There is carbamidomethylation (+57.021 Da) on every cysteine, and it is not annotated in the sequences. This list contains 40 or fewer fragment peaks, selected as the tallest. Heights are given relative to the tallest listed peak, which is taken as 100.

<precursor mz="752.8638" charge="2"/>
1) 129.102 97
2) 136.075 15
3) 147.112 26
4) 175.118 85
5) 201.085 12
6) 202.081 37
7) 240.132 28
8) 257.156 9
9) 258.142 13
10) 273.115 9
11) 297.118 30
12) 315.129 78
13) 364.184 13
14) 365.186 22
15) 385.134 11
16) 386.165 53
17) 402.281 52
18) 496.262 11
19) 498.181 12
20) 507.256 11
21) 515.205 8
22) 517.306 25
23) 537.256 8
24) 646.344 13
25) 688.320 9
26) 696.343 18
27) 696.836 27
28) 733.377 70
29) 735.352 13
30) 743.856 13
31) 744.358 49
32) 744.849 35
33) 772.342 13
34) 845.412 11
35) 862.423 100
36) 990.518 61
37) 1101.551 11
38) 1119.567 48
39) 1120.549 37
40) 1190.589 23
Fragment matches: 175.118 = y1; 402.281 = y3; 517.306 = y4; 646.344 = y5; 733.377 = y6; 862.423 = y7; 990.518 = y8; 1119.567 = y9; 1190.589 = y10; 696.343 = y12(2+); 201.085 = b2; 315.129 = b3; 386.165 = b4; 515.205 = b5; 772.342 = b7; 1101.551 = y9-H2O; 297.118 = b3-H2O; 498.181 = b5-NH3; 743.856 = p-H2O(2+); 744.358 = p-NH3(2+); 202.081 = internal SN; 240.132 = internal EK-H2O; 258.142 = internal EK
Candidates:
1. (+42.01)-ASNAEKESEDVKR: high, 99%
PTMs: acetylation on the N-terminus
Error: -2.3 ppm
Explained intensity: 70%
Bond coverage: 11 of 12
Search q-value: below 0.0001
Protein: Tryptophan--tRNA ligase, cytoplasmic (MEDL_639, A0A8S3PQD7)
Observed mass: 1503.713 Da

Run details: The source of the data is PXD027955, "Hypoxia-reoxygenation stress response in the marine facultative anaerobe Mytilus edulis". The sample originates from Mytilus edulis. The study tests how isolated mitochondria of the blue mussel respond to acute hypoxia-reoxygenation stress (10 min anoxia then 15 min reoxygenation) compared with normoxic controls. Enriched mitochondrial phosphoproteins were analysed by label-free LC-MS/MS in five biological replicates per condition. Experimental condition: material: digestive gland mitochondria; extract: phosphoprotein enrichment; treatment: hypoxia-reoxygenation (10 min anoxia, 15 min reoxygenation). Digestion was done with trypsin. The instrument used was Q Exactive.